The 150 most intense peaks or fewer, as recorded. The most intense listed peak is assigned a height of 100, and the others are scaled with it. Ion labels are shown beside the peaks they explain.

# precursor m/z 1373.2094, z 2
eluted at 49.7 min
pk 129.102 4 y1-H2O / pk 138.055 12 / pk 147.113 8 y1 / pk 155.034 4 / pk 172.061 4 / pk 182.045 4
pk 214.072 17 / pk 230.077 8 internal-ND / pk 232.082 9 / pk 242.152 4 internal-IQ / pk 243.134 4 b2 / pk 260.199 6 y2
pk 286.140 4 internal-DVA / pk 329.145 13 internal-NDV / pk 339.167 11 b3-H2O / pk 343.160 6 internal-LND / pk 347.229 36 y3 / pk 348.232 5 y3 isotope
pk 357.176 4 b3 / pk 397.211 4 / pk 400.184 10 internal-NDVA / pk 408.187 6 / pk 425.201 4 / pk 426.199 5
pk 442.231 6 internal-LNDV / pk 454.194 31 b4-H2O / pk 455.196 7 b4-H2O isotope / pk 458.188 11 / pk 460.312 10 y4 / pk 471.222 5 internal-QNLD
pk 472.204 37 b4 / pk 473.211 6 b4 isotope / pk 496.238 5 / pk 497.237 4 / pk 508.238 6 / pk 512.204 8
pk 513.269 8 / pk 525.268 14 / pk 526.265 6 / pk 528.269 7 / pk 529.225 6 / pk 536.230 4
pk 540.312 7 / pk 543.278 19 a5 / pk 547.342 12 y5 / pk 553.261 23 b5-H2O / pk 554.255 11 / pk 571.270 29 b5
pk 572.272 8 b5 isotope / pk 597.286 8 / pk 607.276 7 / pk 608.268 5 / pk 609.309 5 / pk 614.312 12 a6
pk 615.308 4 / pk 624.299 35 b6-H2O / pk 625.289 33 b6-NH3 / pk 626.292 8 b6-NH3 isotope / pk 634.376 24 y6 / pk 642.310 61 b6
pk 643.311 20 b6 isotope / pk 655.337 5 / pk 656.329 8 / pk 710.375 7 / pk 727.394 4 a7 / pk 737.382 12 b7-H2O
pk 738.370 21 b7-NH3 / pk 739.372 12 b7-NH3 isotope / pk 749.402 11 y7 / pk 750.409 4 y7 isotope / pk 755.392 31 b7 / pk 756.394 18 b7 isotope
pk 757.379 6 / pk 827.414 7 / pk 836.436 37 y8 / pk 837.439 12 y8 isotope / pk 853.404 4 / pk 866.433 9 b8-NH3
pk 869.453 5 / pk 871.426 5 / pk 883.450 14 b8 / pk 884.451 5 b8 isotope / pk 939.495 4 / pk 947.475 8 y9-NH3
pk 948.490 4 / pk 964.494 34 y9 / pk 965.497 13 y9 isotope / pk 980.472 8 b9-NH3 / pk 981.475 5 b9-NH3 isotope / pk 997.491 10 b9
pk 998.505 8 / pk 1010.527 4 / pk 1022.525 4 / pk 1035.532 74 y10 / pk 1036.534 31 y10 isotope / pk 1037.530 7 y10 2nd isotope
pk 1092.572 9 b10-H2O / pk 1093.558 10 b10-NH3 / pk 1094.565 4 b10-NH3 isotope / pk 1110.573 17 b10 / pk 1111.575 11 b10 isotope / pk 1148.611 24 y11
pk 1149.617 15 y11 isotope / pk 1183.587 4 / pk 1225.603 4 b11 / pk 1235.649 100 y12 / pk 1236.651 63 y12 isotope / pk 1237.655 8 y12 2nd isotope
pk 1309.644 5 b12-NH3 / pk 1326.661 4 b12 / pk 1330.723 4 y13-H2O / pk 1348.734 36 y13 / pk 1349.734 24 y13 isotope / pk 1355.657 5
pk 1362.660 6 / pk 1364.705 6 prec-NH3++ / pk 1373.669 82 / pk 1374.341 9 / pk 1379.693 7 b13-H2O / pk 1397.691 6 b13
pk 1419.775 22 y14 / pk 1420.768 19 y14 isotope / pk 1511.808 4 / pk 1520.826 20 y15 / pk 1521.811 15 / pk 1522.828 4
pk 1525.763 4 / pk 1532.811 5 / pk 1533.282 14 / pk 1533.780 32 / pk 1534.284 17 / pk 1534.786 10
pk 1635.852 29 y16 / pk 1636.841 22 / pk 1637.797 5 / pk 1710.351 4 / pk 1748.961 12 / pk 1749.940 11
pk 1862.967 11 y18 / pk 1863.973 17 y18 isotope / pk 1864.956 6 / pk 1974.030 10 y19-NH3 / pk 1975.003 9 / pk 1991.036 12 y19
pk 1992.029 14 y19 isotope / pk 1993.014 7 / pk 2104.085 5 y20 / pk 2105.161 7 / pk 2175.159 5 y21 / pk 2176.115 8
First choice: ELNDVAIQNLDTAISLAQSDSSISLK [near certain]
Modifications: none
Theoretical neutral mass: 2744.4080 Da
Precursor mass error: -1.4 ppm
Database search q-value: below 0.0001
Protein match: RagB/SusD domain-containing protein (Celly_2140, F0REY6)
Position in protein: 187-212
Species: Cellulophaga lytica
Neutral mass: 2744.404 Da

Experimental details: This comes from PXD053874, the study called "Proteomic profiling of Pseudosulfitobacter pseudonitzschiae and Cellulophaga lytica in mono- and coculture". The study's record names Cellulophaga lytica and Pseudosulfitobacter pseudonitzschiae. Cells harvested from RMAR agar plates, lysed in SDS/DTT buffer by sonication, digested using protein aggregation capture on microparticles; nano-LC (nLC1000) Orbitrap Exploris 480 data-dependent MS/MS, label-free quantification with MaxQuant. Sample conditions: material: cells from agar colonies; medium: RMAR agar (1.2% agar). enzyme=trypsin. The mass spectrometer used was Orbitrap Exploris 480, with HCD as the fragmentation method.